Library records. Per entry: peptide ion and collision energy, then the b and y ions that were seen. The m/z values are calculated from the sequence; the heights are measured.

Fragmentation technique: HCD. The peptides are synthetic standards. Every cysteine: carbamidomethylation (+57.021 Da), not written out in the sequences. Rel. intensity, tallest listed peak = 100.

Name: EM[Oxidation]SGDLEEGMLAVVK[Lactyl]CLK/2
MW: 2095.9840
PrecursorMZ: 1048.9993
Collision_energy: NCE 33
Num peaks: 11
147.1128 47 y1
260.1969 39 y2
277.0853 100 b2
364.1173 18 b3
536.1657 29 b5
649.2498 27 b6
724.8780 10 y12 2+
778.2924 13 b7
1095.3969 10 b10
1190.6636 82 y10
1733.8812 13 y15

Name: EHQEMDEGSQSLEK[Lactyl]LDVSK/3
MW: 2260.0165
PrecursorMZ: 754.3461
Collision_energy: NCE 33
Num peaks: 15
147.1128 100 y1
234.1448 45 y2
267.1088 26 b2
333.2133 14 y3
395.1674 17 b3
448.2402 42 y4
502.2871 17 y8 2+
629.7357 17 b11 2+
655.2504 19 b5
761.4404 33 y6
770.2774 27 b6
890.4829 49 y7
956.3414 22 b8
1003.5670 20 y8
1090.5990 38 y9

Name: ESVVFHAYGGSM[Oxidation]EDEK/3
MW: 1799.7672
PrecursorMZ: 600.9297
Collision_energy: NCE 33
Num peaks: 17
147.1128 100 y1
217.0819 25 b2
276.1554 46 y2
316.1503 9 b3
391.1823 16 y3
520.2249 16 y4
620.2510 42 y11 2+
667.2603 15 y5
693.7852 36 y12 2+
743.3194 28 y13 2+
754.2924 8 y6
792.8536 10 y14 2+
811.3138 17 y7
868.3353 62 y8
1031.3986 42 y9
1102.4358 73 y10
1239.4946 8 y11

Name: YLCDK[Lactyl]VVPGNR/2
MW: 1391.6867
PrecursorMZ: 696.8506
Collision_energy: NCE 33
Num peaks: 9
175.1190 11 y1
277.1547 8 b2
289.1619 3 y2
346.1833 4 y3
443.2361 100 y4
542.3045 37 y5
641.3729 26 y6
841.4890 16 y7
956.5160 20 y8

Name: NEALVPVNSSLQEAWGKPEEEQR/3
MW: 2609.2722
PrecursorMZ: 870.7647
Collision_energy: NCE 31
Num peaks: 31
175.1190 20 y1
244.0928 67 b2
303.1775 6 y2
315.1299 100 b3
428.2140 45 b4
432.2201 5 y3
458.2302 2 y7 2+
527.2824 14 b5
561.2627 5 y4
615.2991 5 y10 2+
679.8204 5 y11 2+
787.3581 45 y6
800.3917 11 y13 2+
843.9077 2 y14 2+
915.4531 5 y7
944.4452 8 y16 2+
960.9943 2 b18 2+
972.4745 22 y8
993.9794 6 y17 2+
1025.5156 5 b19 2+
1042.5059 92 y18 2+
1092.0400 14 y19 2+
1148.5820 4 y20 2+
1158.5538 17 y9
1184.1006 1 y21 2+
1229.5909 5 y10
1358.6335 9 y11
1486.6921 2 y12
1599.7761 1 y13
1686.8082 1 y14
1887.8832 1 y16

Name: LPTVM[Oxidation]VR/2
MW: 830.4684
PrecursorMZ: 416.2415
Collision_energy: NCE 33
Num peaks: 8
175.1190 100 y1
211.1441 6 b2
274.1874 7 y2
359.6995 43 y6 2+
421.2228 13 y3
520.2912 34 y4
621.3389 64 y5
718.3916 17 y6

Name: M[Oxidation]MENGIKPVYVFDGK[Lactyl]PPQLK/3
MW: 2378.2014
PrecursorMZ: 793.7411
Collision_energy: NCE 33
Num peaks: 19
147.1128 14 y1
260.1969 5 y2
279.0832 11 b2
291.6841 2 y5 2+
388.2554 2 y3
408.1258 9 b3
485.3082 10 y4
579.1901 6 b5
582.3610 100 y5
692.2742 5 b6
839.4985 23 y7
954.5255 23 y8
1016.4904 2 b9
1101.5939 25 y9
1179.5537 13 b10
1200.6624 7 y10
1278.6221 4 b11
1363.7256 4 y11
1559.8468 5 y13

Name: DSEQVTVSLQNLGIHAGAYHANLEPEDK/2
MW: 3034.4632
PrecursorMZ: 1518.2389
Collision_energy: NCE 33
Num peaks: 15
262.1397 14 y2
332.1089 16 b3
460.1674 38 b4
488.2351 100 y4
559.2358 23 b5
617.2777 15 y5
660.2835 17 b6
730.3618 8 y6
844.4047 16 y7
915.4418 18 y8
1052.5007 18 y9
1343.6227 14 y12
1414.6598 17 y13
1551.7186 15 y14
1721.8242 11 y16

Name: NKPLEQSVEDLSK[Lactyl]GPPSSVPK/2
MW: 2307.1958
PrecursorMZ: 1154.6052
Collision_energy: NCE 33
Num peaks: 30
147.1128 18 y1
243.1452 11 b2
244.1656 100 y2
343.2340 10 y3
430.2660 8 y4
453.2820 7 b4
517.2980 4 y5
582.3246 8 b5
614.3508 12 y6
710.3832 14 b6
711.4036 67 y7
768.4250 55 y8
797.4152 4 b7
896.4598 7 b16 2+
896.4836 7 b8
968.5411 15 y9
1025.5262 7 b9
1033.5363 20 y19 2+
1055.5731 28 y10
1140.5531 13 b10
1168.6572 18 y11
1253.6372 9 b11
1283.6842 19 y12
1340.6692 12 b12
1412.7268 28 y13
1511.7952 12 y14
1540.7853 10 b13
1597.8068 12 b14
1598.8271 26 y15
1726.8857 11 y16

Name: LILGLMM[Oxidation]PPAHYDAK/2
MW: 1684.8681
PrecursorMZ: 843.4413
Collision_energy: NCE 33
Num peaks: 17
147.1128 15 y1
218.1499 18 y2
227.1754 40 b2
333.1768 9 y3
340.2595 3 b3
397.2809 22 b4
449.7245 3 y8 2+
496.2402 14 y4
510.3650 3 b5
633.2991 10 y5
730.3572 4 y13 2+
801.3890 12 y7
898.4418 100 y8
1045.4772 11 y9
1176.5176 8 y10
1289.6017 2 y11
1346.6232 5 y12